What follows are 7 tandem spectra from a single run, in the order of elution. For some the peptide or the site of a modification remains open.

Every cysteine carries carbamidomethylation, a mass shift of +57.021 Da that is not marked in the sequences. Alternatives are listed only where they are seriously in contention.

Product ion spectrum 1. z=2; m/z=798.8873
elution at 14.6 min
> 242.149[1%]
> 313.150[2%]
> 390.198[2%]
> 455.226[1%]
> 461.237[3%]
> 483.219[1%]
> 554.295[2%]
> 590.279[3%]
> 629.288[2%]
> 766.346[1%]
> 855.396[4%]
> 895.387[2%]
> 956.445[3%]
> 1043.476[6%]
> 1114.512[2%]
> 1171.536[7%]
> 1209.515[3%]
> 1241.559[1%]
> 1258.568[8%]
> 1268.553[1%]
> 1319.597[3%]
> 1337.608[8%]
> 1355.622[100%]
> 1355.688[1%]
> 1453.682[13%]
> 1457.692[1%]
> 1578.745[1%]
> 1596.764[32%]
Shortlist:
  AAVPSGASTGAHEANEK (0.99)
Species: Caulobacter vibrioides
Peaks accounted for: {"1355.622": "y14", "1596.764": "prec", "1337.608": "y14-H2O", "1258.568": "y13", "1171.536": "y12", "1043.476": "y10", "855.396": "y8", "590.279": "y5", "956.445": "y9", "461.237": "y4", "1114.512": "y11", "313.150": "PSGA internal", "554.295": "b7", "390.198": "y3", "242.149": "b3"}

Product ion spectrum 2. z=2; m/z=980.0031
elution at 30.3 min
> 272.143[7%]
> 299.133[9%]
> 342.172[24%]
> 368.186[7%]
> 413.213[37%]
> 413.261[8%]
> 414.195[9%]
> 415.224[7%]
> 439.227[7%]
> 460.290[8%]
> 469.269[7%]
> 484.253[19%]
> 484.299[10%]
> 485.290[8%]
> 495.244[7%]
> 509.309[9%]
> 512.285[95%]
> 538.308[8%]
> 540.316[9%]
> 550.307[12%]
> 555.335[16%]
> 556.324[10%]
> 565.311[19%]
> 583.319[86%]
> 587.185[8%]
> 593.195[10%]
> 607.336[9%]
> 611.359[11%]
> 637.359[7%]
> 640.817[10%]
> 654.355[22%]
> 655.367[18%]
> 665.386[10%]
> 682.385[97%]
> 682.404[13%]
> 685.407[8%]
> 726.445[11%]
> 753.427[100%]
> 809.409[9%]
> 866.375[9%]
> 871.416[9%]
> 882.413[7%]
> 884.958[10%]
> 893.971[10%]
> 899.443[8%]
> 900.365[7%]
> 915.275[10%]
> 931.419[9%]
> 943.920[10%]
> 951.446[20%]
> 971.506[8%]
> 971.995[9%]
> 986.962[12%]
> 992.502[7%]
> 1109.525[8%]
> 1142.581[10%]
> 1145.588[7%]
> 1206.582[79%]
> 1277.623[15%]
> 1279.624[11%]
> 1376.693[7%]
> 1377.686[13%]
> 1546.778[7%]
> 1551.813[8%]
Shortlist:
  AAGAAAVAVAPGTASADM[Oxidation]ATIR (0.90)
Species: Caulobacter vibrioides
Peaks accounted for: {"753.427": "b10", "682.385": "b9", "512.285": "b7", "583.319": "b8", "1206.582": "y12", "413.213": "b6", "342.172": "b5", "951.446": "y9", "565.311": "b8-H2O", "1277.623": "y13", "1142.581": "y12-CH4SO", "809.409": "y17^2", "414.195": "PGTAS internal", "460.290": "y4", "971.506": "prec-NH3^2", "1109.525": "y11", "1376.693": "y14", "1546.778": "y16"}

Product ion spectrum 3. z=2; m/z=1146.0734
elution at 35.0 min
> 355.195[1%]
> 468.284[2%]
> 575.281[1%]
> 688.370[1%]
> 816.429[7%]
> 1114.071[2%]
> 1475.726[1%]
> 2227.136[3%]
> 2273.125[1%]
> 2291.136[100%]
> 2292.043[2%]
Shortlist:
  IPSAVGYQPTLATEM[Oxidation]GNLQER (0.60)
Peaks accounted for: {"2291.136": "prec", "816.429": "b8", "1114.071": "prec-CH4SO^2", "468.284": "b5", "688.370": "b7", "1475.726": "y13"}

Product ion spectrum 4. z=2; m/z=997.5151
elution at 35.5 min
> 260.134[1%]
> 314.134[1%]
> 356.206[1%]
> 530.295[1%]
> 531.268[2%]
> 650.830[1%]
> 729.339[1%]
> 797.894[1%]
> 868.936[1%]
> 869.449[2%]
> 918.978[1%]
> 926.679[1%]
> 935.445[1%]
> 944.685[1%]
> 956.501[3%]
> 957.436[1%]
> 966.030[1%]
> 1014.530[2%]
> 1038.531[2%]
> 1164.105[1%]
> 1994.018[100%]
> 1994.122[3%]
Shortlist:
  SAVAAEAEKVGVETLYSGGR (0.60)
Peaks accounted for: {"1994.018": "prec", "956.501": "b10", "1038.531": "y10", "797.894": "y15^2", "868.936": "y17^2", "729.339": "b8"}

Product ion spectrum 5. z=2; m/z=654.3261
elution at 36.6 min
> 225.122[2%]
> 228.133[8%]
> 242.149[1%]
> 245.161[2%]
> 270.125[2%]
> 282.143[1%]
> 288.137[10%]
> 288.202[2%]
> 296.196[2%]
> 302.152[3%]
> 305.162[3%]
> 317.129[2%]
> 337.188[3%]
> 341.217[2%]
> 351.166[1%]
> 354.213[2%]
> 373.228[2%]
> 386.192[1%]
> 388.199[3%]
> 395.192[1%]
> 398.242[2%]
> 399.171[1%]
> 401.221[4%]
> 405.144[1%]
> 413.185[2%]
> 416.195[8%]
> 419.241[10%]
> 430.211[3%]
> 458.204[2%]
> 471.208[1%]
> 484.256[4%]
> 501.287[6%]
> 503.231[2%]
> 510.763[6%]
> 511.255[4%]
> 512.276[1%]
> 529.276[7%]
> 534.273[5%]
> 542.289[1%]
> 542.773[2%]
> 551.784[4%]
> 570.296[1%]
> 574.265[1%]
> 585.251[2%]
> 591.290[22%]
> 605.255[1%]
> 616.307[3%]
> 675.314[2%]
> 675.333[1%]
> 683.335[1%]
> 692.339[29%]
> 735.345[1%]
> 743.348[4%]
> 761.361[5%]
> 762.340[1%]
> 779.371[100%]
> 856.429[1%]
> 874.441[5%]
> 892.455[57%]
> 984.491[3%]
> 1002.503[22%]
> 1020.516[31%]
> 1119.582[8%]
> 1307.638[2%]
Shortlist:
  GMVQLSTGDMLR (0.99)
Species: Caulobacter vibrioides
Peaks accounted for: {"779.371": "y7", "892.455": "y8", "1020.516": "y9", "692.339": "y6", "1002.503": "y9-H2O", "591.290": "y5", "419.241": "y3", "288.137": "b3", "416.195": "b4", "228.133": "VQ internal", "1119.582": "y10", "529.276": "b5", "501.287": "a5", "510.763": "y9^2", "874.441": "y8-H2O", "534.273": "y4", "761.361": "y7-H2O", "551.784": "y10-NH3^2", "388.199": "a4", "616.307": "b6", "270.125": "b3-H2O", "341.217": "VQL internal", "288.202": "y2", "675.314": "y6-NH3", "1307.638": "prec", "242.149": "QL internal", "762.340": "y7-NH3", "399.171": "b4-NH3", "405.144": "TGDM internal", "574.265": "y5-NH3"}

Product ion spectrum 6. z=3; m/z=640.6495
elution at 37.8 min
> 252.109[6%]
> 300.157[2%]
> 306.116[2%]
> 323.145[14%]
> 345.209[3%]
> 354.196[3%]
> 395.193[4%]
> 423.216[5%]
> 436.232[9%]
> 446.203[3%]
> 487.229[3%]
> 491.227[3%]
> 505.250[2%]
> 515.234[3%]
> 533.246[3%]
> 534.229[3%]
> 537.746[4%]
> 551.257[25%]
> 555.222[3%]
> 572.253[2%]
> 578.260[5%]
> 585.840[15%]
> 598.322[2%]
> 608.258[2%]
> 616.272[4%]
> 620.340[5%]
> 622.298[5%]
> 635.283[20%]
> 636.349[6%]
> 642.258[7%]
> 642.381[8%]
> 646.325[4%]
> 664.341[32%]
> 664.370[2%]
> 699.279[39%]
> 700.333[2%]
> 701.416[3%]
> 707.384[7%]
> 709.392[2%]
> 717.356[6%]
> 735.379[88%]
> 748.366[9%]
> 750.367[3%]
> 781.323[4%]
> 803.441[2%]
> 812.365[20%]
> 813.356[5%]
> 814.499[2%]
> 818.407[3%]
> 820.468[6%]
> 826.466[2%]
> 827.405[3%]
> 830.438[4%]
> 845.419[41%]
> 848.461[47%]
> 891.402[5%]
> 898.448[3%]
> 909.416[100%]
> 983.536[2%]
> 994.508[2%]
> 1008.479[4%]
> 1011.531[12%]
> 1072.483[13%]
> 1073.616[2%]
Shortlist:
  NHAIDLALYPLGSCTM[Oxidation]K (0.99)
Species: Caulobacter vibrioides
Peaks accounted for: {"909.416": "y8", "735.379": "b7", "848.461": "b8", "845.419": "y8-CH4SO", "699.279": "y6", "664.341": "b6", "551.257": "b5", "635.283": "y6-CH4SO", "812.365": "y7", "323.145": "b3", "1072.483": "y9", "1011.531": "b9", "436.232": "b4", "748.366": "y7-CH4SO", "707.384": "a7", "642.258": "y5", "252.109": "b2", "820.468": "a8", "636.349": "a6", "891.402": "y8-H2O", "578.260": "y5-CH4SO", "646.325": "b6-H2O", "1008.479": "y9-CH4SO", "616.272": "PLGSCT internal", "395.193": "y3", "491.227": "y4-CH4SO", "446.203": "y8-H2O^2", "533.246": "b5-H2O", "534.229": "b5-NH3", "555.222": "y4", "306.116": "b3-NH3", "983.536": "a9", "994.508": "b9-NH3", "300.157": "AID internal"}

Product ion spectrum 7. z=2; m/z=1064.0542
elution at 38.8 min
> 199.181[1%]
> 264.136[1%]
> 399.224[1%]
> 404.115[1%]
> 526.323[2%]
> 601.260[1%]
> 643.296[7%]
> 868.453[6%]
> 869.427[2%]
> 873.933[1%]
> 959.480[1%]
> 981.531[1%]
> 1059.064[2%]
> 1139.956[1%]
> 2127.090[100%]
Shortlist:
  IVGLELGADDYLPKPCNPR (0.60)
Peaks accounted for: {"2127.090": "prec", "643.296": "y5", "868.453": "y7", "981.531": "y8"}

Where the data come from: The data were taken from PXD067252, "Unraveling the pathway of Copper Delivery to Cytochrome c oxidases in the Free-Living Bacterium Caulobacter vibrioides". The sample was taken from Caulobacter vibrioides NA1000. Experimental condition: strain: NA1000; material: whole cells. Digested with trypsin. Mass spectrometer used: timsTOF Pro.